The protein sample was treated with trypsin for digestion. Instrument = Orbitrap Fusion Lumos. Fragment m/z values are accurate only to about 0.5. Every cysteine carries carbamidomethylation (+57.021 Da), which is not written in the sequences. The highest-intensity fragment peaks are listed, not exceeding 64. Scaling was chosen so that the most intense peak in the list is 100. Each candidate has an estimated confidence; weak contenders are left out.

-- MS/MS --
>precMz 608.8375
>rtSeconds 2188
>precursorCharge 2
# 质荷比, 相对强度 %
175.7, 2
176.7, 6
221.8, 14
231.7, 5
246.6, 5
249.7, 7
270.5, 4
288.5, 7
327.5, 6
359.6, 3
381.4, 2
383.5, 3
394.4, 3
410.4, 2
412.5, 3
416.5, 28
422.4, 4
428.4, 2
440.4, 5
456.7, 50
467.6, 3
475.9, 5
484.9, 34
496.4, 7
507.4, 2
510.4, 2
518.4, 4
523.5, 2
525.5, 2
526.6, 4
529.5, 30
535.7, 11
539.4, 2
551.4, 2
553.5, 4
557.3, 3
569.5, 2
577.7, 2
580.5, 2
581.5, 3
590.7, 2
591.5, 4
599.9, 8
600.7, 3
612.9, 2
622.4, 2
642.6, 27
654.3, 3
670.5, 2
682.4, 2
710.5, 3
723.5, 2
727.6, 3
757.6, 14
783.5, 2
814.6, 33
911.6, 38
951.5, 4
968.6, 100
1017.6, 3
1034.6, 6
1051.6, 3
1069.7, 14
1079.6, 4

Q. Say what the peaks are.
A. 416.5 -> y4, 529.5 -> y5 +L, 642.6 -> y6 +L, 757.6 -> y7 +D, 814.6 -> y8 +G, 911.6 -> y9 +P, 456.7 -> y9++, 968.6 -> y10 +G, 484.9 -> y10++, 1069.7 -> y11 +T, 535.7 -> y11++, 951.5 -> y10-NH3, 1051.6 -> y11-H2O, 557.3 -> b6-H2O, 670.5 -> b7-H2O, 783.5 -> b8-H2O

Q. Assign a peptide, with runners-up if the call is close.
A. FTGPGDLLGIAR
P(correct): 0.99
Other contenders: none

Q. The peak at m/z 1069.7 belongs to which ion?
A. Ion y11 is the peak at m/z 1069.7: the last 11 residues (TGPGDLLGIAR), charge 1+.